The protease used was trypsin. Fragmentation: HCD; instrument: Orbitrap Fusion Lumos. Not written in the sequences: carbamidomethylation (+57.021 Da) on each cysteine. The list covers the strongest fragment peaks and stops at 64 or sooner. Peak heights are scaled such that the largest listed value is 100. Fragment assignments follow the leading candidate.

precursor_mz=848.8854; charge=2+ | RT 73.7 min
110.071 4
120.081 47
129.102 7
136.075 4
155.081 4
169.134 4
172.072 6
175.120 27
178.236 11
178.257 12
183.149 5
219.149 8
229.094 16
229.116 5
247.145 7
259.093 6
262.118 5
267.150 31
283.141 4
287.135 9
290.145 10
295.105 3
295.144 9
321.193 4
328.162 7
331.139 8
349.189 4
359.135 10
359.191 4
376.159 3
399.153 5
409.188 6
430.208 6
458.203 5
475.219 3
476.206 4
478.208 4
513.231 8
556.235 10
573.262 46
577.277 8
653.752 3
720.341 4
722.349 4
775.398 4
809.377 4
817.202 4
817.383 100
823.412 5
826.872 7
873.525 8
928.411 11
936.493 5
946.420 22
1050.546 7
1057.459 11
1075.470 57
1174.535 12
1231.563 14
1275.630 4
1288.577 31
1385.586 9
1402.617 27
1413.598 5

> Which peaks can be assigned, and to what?
F immonium = 120.081, internal PG = 155.081, internal NG = 172.072, y1 = 175.120, internal NGG = 229.094, internal EE = 259.093, internal FN = 262.118, a2 = 267.150, y2 = 290.145, b2 = 295.144, internal NGGV = 328.162, internal FNGG = 376.159, internal PGED = 399.153, b3 = 409.188, y4-18 = 458.203, y4 = 476.206, y5-17 = 556.235, y5 = 573.262, y7 = 817.383, y8-18 = 928.411, y8 = 946.420, y9-18 = 1057.459, y9 = 1075.470, y10 = 1174.535, y11 = 1231.563, y12 = 1288.577, y13-17 = 1385.586, y13 = 1402.617

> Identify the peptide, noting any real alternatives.
FFNGGVEEPFPGEDR, probability 0.99

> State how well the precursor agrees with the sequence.
Calc. m/z 848.8837, error +2.0 ppm.

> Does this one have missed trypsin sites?
Missed cleavages: none.